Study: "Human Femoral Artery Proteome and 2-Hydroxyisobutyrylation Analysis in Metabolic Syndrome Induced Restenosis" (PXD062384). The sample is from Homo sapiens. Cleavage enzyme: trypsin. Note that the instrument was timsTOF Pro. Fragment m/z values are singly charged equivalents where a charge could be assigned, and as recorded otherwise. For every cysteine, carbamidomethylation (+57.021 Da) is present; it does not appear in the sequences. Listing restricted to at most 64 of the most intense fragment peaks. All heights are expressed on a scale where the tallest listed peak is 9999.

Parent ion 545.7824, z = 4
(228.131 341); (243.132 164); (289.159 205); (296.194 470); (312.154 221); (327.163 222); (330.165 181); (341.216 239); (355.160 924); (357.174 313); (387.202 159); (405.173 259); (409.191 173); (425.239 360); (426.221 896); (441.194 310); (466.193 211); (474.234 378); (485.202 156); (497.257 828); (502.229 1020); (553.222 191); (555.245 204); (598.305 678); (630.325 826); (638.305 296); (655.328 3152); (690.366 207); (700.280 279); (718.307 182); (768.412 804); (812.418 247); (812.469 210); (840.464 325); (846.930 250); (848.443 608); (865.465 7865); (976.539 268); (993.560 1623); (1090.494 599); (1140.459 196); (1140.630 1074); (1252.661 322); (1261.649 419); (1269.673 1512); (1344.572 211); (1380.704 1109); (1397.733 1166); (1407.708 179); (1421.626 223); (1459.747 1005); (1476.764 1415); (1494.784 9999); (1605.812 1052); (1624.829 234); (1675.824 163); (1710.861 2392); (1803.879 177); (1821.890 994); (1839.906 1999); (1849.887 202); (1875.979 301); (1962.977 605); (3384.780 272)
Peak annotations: 289.159 -> y2, 426.221 -> y3, 497.257 -> y4, 598.305 -> y5, 655.328 -> y6, 768.412 -> y7, 865.465 -> y8, 993.560 -> y9, 1140.630 -> y10, 1269.673 -> y11, 1397.733 -> y12, 1494.784 -> y13, 812.418 -> y14 2+, 1710.861 -> y15, 1839.906 -> y16, 228.131 -> b2, 341.216 -> b3, 409.191 -> y3-NH3, 638.305 -> y6-NH3, 848.443 -> y8-NH3, 976.539 -> y9-NH3, 1380.704 -> y12-NH3, 690.366 -> y12-H2O 2+, 1476.764 -> y13-H2O, 1605.812 -> y14-H2O, 846.930 -> y15-H2O 2+, 1821.890 -> y16-H2O, 312.154 -> internal LES-H2O, 330.165 -> internal LES, 355.160 -> internal EPQ, 357.174 -> internal NLE, 502.229 -> internal PQEF, 630.325 -> internal PQEFK
Candidate: INLESEPQEFKPIGTAHNR [0.99]
Elemental formula: C95H150N28O31 | Calculated monoisotopic mass: 2179.1022 Da | Precursor error: -0.8 ppm | Cleavages seen: 16 of 18 | Order not fixed by the main ion series: I1-N2, N18-R19